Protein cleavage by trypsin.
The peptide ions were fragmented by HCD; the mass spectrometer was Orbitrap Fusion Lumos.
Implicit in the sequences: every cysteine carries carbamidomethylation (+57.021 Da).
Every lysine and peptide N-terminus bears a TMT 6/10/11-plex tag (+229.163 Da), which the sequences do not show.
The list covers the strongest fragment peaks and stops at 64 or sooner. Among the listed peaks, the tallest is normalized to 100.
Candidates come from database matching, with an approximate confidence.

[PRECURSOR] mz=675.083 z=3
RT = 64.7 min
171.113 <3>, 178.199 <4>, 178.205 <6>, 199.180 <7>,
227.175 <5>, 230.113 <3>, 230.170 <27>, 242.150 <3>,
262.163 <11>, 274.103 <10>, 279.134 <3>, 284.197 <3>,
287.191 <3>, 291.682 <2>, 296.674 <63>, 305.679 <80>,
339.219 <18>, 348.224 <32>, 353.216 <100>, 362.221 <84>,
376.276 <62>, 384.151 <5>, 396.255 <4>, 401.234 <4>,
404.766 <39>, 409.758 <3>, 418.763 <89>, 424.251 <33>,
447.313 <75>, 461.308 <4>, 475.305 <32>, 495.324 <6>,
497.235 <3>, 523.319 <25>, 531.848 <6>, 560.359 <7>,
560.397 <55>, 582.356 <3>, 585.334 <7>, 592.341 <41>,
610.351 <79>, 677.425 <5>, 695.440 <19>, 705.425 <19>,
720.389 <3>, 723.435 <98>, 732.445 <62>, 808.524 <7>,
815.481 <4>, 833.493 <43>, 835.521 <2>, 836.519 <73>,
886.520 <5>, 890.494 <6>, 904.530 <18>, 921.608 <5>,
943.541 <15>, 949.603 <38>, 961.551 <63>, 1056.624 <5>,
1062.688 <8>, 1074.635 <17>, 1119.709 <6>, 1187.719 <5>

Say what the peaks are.
ion	m/z
y1 +K	376.276
y2 +A	447.313
y3 +L	560.397
y5 +GD	732.445
y6 +T	833.493
y7 +A	904.530
y8 +G	961.551
y9 +L	1074.635
y10 +L	1187.719
b1 +G	287.191
b2 +H	424.251
b3 +V	523.319
b3²⁺	262.163
b4 +S	610.351
b4²⁺	305.679
b5 +I	723.435
b5²⁺	362.221
b6 +I	836.519
b6²⁺	418.763
b7 +L	949.603
b7²⁺	475.305
b8 +L	1062.688
b8²⁺	531.848
b9 +G	1119.709
b9²⁺	560.359
y6-H2O	815.481
y7-H2O	886.520
y8-H2O	943.541
y9-H2O	1056.624
b4-H2O	592.341
b4-H2O²⁺	296.674
b5-H2O	705.425
b5-H2O²⁺	353.216
b6-H2O²⁺	409.758
a2	396.255
a3	495.324
a4	582.356
a5	695.440
a6	808.524
a7	921.608
internal LG	171.113
internal II-CO	199.180
internal II	227.175
internal GAT	230.113
internal LGA	242.150
internal TGD	274.103
internal LLG	284.197
cleaved tag	230.170

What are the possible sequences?
1. GHVSIILLGATGDLAK (prob. 99%)

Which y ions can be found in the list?
y1, y2, y3, y5, y6, y7, y8, y9 and y10.